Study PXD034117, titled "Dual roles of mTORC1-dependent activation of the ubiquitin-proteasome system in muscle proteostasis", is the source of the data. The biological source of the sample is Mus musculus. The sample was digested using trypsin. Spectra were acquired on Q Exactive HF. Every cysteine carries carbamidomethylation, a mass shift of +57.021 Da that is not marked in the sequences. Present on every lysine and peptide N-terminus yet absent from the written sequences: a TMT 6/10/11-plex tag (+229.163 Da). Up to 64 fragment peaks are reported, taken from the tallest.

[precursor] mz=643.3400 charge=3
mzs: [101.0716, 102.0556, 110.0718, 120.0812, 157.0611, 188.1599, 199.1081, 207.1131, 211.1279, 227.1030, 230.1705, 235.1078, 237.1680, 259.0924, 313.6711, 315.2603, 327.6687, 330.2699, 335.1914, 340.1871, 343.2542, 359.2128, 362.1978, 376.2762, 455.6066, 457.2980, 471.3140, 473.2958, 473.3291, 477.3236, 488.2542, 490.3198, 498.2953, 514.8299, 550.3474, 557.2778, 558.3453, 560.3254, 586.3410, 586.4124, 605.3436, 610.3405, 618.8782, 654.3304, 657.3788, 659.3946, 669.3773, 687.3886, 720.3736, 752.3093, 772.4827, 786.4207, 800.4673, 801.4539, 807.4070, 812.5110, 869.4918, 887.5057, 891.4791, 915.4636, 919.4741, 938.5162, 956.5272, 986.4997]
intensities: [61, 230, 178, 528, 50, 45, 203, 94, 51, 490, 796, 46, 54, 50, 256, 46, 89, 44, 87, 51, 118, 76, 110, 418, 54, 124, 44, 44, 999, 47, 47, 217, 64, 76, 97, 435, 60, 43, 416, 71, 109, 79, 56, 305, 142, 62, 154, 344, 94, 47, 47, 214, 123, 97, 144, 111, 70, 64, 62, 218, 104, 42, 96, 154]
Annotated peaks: y1 +K 376.2762; y2 +N 490.3198; y3 +D 605.3436; y4 +D 720.3736; y5 +S 807.4070; b1 +L 343.2542; b2 +N 457.2980; b3 +E 586.3410; b4 +T 687.3886; b5 +L 800.4673; b6 +S 887.5057; y2-NH3 473.2958; b4-H2O 669.3773; b6-H2O 869.4918; b7-H2O 956.5272; a1 315.2603; a3 558.3453; a4 659.3946; a5 772.4827; immonium E 102.0556; immonium F 120.0812; cleaved tag 230.1705
First choice: LNETLSSFSDDNK (confident)
Modified residues: only the fixed ones | Elemental formula: C77[13C]8H136N18[15N]2O30 | Calculated monoisotopic mass: 1926.9940 Da | Precursor error: +2.1 ppm | Intensity explained: 43% | Source protein: Ubiquitin carboxyl-terminal hydrolase 47 (Usp47, Q8BY87) | Location: 1098-1110 | Species: Mus musculus | Precursor neutral mass: 1926.998 Da | Stretches of unproven order: S7-F8